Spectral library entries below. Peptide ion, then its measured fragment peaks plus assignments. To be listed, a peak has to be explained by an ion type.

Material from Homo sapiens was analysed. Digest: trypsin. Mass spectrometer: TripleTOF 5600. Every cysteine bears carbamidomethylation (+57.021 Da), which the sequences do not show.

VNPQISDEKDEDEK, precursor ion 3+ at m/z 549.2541
-----
197.096, 33 b2-NH3
214.116, 60 b2
258.146, 25 y2-H2O
276.159, 66 y2
520.218, 29 y4
541.254, 33 internal PQISD
635.248, 22 y5
716.817, 100 y12 2+
763.334, 16 y6
773.851, 16 y13 2+
892.381, 16 y7
1076.457, 12 y9-H2O
1077.442, 11 y9-NH3
1094.459, 49 y9
1189.525, 11 y10-H2O
1207.532, 49 y10
-----
Confidence: high